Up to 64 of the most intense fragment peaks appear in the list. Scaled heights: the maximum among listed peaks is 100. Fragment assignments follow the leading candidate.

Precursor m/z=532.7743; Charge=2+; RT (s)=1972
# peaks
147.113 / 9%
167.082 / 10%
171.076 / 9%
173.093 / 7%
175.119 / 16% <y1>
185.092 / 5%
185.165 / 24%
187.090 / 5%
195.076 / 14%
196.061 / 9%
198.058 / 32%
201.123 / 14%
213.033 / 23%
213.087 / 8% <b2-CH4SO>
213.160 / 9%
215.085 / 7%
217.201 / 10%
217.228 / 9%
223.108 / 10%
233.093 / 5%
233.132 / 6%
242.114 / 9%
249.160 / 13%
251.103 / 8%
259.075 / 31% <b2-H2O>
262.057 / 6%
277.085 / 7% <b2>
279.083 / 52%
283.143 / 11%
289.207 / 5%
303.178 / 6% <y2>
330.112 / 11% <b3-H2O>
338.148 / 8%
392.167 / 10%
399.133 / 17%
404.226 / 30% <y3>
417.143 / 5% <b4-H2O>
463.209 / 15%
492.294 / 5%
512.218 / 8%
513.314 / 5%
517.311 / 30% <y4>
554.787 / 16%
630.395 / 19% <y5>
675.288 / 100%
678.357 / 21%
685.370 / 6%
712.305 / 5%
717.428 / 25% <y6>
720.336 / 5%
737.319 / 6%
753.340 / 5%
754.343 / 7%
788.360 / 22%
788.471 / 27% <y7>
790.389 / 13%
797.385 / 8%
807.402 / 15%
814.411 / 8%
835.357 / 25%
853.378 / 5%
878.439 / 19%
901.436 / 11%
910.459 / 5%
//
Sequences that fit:
1. EM[Oxidation]ASLITQR | 99%
Mods: oxidation on M2 | Chemical formula: C43H77N13O16S | Monoisotopic mass: 1063.5332 Da | Share of listed intensity explained: 24% | Bonds covered: 7 of 8 | Order not shown by the fragments: E1-M2

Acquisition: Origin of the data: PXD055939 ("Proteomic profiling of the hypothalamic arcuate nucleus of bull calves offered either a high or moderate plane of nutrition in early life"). Source species: Bos taurus. Sample details: material: hypothalamic arcuate nucleus. Protease for the digest: trypsin. The spectra come from Q Exactive HF, and fragmentation was by HCD.